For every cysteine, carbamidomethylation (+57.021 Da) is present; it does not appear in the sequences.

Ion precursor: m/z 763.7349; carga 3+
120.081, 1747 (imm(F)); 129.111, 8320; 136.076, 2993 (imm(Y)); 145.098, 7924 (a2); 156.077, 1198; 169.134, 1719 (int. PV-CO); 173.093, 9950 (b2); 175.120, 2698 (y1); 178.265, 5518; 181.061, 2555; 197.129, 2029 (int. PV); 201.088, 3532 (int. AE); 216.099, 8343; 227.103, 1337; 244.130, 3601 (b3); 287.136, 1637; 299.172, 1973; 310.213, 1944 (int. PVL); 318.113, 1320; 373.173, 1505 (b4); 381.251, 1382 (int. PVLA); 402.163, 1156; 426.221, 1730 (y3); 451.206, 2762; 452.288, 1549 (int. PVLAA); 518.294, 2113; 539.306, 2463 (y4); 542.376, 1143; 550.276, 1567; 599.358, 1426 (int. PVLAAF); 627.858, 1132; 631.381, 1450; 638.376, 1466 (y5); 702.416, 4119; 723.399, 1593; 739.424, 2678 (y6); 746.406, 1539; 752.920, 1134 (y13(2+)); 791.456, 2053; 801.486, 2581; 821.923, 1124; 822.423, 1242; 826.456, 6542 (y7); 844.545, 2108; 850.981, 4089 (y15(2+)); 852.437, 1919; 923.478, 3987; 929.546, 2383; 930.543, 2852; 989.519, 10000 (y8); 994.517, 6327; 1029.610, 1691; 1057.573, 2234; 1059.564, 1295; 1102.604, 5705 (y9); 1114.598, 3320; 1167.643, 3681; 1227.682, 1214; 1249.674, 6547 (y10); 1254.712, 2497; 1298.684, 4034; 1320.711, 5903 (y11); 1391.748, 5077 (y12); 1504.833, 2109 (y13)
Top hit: TAAETDPVLAAFLYSTVINHR
Estimated probability: 0.99
Elemental formula: C103H161N27O32 | Precursor error: +1.2 ppm | Backbone bonds with an ion: 16 of 20 | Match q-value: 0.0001 | From protein: Serine acetyltransferase (cysE1, Q2K8Z7) | Position in protein: 32-52 | Observed mass: 2288.183 Da | Stretches of unproven order: T1-A2, T5-D6, P7-V8, N19-H20
Probably mixed in: AVQLGPMLDAILER [z=2] - b3 299.172, y9 1057.573, y10 1114.598, y11 1227.682

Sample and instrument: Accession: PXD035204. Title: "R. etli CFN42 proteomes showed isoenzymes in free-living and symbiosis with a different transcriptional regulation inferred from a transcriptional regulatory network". The analysed material came from Rhizobium etli CFN 42. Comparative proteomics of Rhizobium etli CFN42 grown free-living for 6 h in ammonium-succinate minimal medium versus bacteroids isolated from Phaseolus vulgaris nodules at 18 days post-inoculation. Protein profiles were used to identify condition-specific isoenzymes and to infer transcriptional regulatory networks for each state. Peptides were generated by digestion with trypsin. Fragmentation by HCD; spectra measured on LTQ.